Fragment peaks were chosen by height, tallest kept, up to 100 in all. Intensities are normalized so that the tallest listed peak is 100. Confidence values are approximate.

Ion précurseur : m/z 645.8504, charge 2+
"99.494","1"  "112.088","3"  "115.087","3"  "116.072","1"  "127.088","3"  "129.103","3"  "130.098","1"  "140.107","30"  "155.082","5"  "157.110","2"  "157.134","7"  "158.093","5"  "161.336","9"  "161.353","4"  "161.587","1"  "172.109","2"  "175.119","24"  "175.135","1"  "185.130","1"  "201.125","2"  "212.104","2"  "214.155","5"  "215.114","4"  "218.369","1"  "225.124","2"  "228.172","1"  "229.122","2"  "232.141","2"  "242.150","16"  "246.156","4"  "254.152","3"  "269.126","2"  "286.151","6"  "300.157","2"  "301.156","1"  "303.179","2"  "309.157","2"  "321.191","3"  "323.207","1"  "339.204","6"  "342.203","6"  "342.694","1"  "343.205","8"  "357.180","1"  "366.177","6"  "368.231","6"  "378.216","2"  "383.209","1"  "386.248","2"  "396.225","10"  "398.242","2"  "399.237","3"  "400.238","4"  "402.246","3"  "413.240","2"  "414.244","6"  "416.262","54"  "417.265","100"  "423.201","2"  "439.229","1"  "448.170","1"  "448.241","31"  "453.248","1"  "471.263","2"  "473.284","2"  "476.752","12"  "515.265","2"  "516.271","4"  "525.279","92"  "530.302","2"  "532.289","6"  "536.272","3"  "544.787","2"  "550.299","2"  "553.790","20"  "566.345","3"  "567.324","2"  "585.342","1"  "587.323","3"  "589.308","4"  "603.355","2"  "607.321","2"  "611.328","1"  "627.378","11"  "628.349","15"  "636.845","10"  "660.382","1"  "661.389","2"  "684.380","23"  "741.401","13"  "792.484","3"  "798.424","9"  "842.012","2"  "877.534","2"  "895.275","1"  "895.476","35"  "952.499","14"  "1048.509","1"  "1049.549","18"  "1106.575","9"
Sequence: K(prop)GPGPGGPGGAGVAR
Assignment confidence: probable, 85%
Modified residues: propionylation on K1; Precursor mass error: +1.7 ppm; Bond coverage: 13 of 14; From protein: Neurogranin (NRGN, Q92686); Neutral mass: 1289.686 Da; Stretches of unproven order: G12-V13
Fragment ions: 112.088 is imm R-NH3; 127.088 is int(GP-CO); 155.082 is int(GP); 157.110 is y1-H2O; 157.134 is a1; 158.093 is y1-NH3; 175.119 is y1; 212.104 is int(GPG); 214.155 is a2; 225.124 is b2-NH3; 242.150 is b2; 246.156 is y2; 269.126 is int(GPGG); 309.157 is int(GPGP); 321.191 is b3-H2O; 339.204 is b3; 342.694 is y8++; 366.177 is int(PGPGG); 368.231 is a4; 378.216 is b4-H2O; 396.225 is b4; 402.246 is y4; 423.201 is int(PGGPGG); 439.229 is int(PGGAGV); 448.241 is y11++; 473.284 is y5; 476.752 is y12++; 525.279 is y13++; 530.302 is y6; 532.289 is b6-H2O; 550.299 is b6; 553.790 is y14++; 587.323 is y7; 589.308 is b7-H2O; 607.321 is b7; 636.845 is p-H2O++; 684.380 is y8; 741.401 is y9; 798.424 is y10; 895.476 is y11; 952.499 is y12; 1049.549 is y13; 1106.575 is y14

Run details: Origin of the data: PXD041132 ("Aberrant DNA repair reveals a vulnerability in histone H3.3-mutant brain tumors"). The specimen is from Homo sapiens. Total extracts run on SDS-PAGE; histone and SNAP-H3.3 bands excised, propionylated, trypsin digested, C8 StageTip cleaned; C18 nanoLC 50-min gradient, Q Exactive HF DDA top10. Recorded for this sample: strain: U2OS; material: cells (histone gel bands from total extract). Cleavage enzyme: trypsin. Acquired on Q Exactive HF with HCD.